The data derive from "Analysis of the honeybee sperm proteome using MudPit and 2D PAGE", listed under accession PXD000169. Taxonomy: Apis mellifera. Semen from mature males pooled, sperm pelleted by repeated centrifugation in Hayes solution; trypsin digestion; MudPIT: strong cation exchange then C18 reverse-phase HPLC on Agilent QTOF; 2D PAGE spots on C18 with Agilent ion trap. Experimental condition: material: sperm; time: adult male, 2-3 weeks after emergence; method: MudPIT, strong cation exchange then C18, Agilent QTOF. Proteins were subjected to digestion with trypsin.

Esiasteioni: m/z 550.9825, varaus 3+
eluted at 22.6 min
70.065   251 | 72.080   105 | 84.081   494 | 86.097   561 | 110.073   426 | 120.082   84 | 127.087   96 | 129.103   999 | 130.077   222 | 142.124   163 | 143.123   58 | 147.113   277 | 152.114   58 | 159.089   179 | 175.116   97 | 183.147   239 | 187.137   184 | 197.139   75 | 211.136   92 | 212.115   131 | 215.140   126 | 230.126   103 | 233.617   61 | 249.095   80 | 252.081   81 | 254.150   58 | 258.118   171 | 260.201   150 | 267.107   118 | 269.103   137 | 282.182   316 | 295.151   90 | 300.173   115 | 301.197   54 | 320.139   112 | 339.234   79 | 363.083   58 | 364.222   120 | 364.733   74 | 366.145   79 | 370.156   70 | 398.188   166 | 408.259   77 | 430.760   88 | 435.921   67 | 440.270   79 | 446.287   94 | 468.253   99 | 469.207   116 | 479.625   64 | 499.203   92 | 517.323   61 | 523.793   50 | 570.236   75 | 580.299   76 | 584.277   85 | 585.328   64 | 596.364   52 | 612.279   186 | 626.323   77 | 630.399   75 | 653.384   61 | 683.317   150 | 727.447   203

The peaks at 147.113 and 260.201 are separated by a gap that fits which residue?
A difference of 113.088 is observed; it matches leucine or isoleucine (L/I), residue mass 113.084.

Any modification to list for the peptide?
No reportable modification.

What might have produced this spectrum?
LTMHEAIKPLAWLK
Match probability: 0.99

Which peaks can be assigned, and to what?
[(129.103, "y1-H2O"), (86.097, "imm. L/I"), (84.081, "imm. K-NH3"), (110.073, "imm. H"), (282.182, "internal-PLA"), (147.113, "y1"), (70.065, "imm. P"), (727.447, "y6"), (612.279, "b5"), (187.137, "a2"), (159.089, "imm. W"), (260.201, "y2"), (683.317, "b6"), (215.140, "b2"), (364.222, "y6 2+"), (446.287, "y3"), (499.203, "internal-TMHE"), (339.234, "internal-IKP"), (630.399, "y5"), (370.156, "internal-TMH"), (653.384, "y11 2+"), (517.323, "y4")]